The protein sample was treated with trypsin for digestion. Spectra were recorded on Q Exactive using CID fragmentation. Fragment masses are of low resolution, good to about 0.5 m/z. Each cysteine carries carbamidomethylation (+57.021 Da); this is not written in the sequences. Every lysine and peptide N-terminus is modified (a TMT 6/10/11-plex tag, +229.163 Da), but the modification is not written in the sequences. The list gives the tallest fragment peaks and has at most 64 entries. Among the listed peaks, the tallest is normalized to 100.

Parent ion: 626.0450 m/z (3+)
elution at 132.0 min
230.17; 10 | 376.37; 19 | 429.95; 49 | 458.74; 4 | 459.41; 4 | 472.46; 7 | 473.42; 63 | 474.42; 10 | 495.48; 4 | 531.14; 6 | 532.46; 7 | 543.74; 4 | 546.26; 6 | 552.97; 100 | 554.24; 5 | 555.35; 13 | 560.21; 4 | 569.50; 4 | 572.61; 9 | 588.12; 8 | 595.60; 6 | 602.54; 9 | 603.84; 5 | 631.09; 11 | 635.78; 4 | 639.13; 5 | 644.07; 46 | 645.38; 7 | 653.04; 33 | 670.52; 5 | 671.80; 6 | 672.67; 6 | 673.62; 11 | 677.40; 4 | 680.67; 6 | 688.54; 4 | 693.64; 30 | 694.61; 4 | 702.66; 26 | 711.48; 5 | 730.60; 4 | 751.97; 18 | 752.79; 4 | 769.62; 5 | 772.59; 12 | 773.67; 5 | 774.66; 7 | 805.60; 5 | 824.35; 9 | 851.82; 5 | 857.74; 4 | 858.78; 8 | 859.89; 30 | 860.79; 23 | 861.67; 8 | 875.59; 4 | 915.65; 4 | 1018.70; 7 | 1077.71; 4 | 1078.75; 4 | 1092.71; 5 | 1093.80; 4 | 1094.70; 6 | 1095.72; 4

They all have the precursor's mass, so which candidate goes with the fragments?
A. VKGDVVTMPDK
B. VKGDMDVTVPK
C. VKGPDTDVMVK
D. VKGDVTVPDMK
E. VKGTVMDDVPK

B, peptide VKGDMDVTVPK. The b and y ion matches total 9 for A, 15 for B, 4 for C, 6 for D and 8 for E.

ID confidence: 99%
Peak identities: y1 376.37 | y2 473.42 | y3 572.61 | y4 673.62 | y5 772.59 | y7 1018.70 | y10^2+ 774.66 | b4 858.78 | b4^2+ 429.95 | b5^2+ 495.48 | b6^2+ 552.97 | b7^2+ 602.54 | b8^2+ 653.04 | b9^2+ 702.66 | b8-H2O^2+ 644.07 | b9-H2O^2+ 693.64 | y2 M+1 474.42 | y5 M+1 773.67